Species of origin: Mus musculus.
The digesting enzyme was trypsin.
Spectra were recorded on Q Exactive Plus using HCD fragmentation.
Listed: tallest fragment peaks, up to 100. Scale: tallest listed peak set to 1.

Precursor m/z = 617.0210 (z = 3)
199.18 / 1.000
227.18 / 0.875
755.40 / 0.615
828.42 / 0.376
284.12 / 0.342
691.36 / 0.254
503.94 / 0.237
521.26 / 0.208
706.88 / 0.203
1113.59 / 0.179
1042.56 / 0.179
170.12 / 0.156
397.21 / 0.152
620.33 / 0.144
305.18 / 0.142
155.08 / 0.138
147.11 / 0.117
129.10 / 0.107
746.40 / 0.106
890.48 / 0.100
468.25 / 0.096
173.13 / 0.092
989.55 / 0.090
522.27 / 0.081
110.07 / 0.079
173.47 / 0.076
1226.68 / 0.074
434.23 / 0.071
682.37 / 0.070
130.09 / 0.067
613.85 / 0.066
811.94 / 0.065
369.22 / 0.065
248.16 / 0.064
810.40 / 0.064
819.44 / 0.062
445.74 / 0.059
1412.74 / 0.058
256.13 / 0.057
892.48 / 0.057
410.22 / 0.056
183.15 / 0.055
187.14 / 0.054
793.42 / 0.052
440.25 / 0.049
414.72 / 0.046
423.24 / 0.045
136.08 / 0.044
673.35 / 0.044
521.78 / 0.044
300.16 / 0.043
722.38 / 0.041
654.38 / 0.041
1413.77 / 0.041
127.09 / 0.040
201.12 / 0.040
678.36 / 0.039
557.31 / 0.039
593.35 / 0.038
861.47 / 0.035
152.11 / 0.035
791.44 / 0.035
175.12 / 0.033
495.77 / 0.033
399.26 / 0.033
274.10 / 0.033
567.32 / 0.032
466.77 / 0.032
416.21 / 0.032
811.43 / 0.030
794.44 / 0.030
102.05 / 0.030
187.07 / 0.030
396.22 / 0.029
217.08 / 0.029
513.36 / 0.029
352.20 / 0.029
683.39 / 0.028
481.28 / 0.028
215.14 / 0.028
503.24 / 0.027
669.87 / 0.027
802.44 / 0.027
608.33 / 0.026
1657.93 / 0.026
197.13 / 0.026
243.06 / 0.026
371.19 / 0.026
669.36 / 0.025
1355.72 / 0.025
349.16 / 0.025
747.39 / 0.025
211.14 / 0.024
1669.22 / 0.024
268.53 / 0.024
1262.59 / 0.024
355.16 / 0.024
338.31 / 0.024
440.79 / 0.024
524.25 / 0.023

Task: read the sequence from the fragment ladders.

The precursor's neutral mass is 1848.041 Da, given m/z 617.0210 and charge 3+.

Take water plus a proton (19.018) as the start and read the y series from the C-terminus:
y1 147.11: +128.09 = K
y2 248.16: +101.05 = T
y3 305.18: +57.02 = G
y4 434.23: +129.05 = E
y5 521.26: +87.03 = S
y6 620.33: +99.07 = V
y7 691.36: +71.03 = A
y8 828.42: +137.06 = H
y 1042.56: +214.14 = a gap that fits L/I + T (order open)
y 1113.59: +71.03 = A
y 1226.68: +113.09 = L/I
y 1355.72: +129.04 = E
y 1412.74: +57.02 = G
MH+ exceeds the last y ion by 436.31, corresponding to a stretch that the mass alone does not identify

Partial sequence: [gap 436.31]GELA[gap 214.14]HAVSEGTK. L = Leu or Ile.

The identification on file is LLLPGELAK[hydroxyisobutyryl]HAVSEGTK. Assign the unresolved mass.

LLLP weighs 436.305, for the gap of 436.31.
K[hydroxyisobutyryl] weighs 214.132, for the gap of 214.14.
The whole peptide comes to 1848.036 Da, against 1848.041 measured.

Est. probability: 0.90
What each peak is:
mz,ion
199.18,a2
227.18,b2
755.40,y14++
828.42,y8
284.12,int. PGE
691.36,y7
503.94,y14+++
521.26,y5
706.88,y13++
1113.59,y10
1042.56,y9
397.21,int. LPGE
620.33,y6
305.18,y3
155.08,int. PG
147.11,y1
129.10,y1-H2O
746.40,y14-H2O++
468.25,int. PGELA
110.07,imm(H)
1226.68,y11
434.23,y4
130.09,y1-NH3
613.85,y11++
811.94,y15++
248.16,y2
1412.74,y13
183.15,int. LP-CO
414.72,y8++
423.24,int. AK[hydroxyisobutyryl]H
673.35,y7-H2O
521.78,y9++
300.16,int. GEL
127.09,int. PG-CO
678.36,y12++
557.31,y10++
399.26,int. LAK[hydroxyisobutyryl]
274.10,int. SEG
416.21,y4-H2O
102.05,imm(E)
217.08,int. SE
352.20,int. K[hydroxyisobutyryl]H
669.87,y12-H2O++ isotope
371.19,int. GELA
669.36,y12-H2O++
1355.72,y12
211.14,int. LP